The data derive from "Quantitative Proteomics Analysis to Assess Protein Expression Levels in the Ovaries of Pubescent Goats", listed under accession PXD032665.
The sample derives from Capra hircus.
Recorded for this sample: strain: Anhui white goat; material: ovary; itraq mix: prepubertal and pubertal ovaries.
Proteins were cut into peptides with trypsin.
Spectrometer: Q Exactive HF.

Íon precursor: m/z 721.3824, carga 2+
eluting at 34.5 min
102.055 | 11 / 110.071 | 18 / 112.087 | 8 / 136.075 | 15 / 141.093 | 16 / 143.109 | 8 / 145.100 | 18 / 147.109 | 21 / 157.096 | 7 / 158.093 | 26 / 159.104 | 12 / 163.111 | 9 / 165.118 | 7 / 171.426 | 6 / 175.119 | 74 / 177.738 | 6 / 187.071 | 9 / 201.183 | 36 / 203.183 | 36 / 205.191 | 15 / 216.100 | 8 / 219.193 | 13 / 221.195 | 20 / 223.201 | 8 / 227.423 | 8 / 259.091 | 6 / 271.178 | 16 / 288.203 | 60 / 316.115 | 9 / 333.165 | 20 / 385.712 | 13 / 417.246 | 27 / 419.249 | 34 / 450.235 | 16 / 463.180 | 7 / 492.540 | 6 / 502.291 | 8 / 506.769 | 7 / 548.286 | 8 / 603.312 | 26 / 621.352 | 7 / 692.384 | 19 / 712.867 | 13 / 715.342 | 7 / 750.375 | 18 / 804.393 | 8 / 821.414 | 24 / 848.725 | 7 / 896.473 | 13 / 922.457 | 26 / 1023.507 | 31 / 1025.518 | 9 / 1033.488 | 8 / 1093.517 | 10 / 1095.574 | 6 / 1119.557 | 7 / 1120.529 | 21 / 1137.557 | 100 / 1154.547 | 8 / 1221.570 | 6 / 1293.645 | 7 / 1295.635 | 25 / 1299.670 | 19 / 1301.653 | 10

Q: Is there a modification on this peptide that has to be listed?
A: Yes, as follows: an iTRAQ 8-plex tag on the N-terminus.

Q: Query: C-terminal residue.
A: R, that is, arginine.

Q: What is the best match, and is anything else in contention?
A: (itraq8)-NTTAFGEELR
ID confidence: 99%

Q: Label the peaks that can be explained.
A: 102.055: imm. E | 112.087: imm. R-NH3 | 158.093: y1-NH3 | 175.119: y1 | 187.071: internal GE | 259.091: internal EE | 271.178: y2-NH3 | 288.203: y2 | 316.115: internal GEE | 417.246: y3 | 419.249: b1 | 463.180: internal FGEE | 502.291: b2-H2O | 603.312: y5 | 621.352: b3 | 692.384: b4 | 712.867: precursor-NH3^2+ | 750.375: y6 | 804.393: y7-NH3 | 821.414: y7 | 896.473: b6 | 922.457: y8 | 1023.507: y9 | 1025.518: b7 | 1154.547: b8

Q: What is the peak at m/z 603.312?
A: It is y5 at m/z 603.312: the last 5 residues (GEELR), charge 1+.